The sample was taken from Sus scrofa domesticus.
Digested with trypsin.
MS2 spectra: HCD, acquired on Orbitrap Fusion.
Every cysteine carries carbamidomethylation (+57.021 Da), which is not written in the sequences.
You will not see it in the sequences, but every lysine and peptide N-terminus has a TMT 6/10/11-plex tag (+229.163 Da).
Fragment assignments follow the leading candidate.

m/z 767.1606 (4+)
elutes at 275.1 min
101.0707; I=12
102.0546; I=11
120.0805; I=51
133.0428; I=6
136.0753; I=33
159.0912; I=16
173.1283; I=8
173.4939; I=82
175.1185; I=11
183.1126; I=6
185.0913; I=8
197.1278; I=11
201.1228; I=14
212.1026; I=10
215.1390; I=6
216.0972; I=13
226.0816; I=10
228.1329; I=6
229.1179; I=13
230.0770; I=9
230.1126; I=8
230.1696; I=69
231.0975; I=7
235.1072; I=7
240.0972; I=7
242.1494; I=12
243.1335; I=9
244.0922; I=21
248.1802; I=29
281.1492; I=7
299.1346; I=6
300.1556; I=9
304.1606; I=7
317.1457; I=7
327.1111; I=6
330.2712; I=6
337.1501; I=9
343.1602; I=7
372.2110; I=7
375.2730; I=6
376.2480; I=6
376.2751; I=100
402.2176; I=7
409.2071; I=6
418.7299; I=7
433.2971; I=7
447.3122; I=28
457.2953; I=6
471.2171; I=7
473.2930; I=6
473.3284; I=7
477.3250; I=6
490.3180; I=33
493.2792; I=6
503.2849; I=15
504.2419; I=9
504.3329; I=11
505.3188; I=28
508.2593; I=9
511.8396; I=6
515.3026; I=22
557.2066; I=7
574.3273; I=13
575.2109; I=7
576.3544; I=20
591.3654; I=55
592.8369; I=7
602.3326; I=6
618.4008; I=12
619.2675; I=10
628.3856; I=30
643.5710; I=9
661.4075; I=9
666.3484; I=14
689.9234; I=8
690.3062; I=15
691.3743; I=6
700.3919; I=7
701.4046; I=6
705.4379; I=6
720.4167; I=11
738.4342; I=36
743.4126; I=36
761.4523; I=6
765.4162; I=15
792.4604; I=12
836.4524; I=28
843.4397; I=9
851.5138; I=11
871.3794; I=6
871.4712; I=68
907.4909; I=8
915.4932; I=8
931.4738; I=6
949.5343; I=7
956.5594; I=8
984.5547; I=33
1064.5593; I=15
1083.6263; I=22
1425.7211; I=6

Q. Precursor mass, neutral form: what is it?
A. The neutral mass is 3064.613 Da, from (m/z − 1.00728) × 4.

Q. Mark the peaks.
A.
376.2751: y1
230.1696: cleaved tag
871.4712: b6
591.3654: y3
120.0805: immonium F
743.4126: b5
738.4342: y4
490.3180: y2
984.5547: b7
628.3856: b4
515.3026: b3
1083.6263: b8
101.0707: immonium Q
720.4167: y4-H2O
851.5138: y5
102.0546: immonium E
956.5594: a7
402.2176: b2
575.2109: int. PSCTE
317.1457: int. TNT
1425.7211: y10
299.1346: int. TNT-H2O
133.0428: immonium C(cam)
473.2930: y2-NH3

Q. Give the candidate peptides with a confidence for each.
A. GDILDQLVTNTQIPSCTELFTNK
Confidence: 0.99

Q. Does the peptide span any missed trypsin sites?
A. Zero missed sites.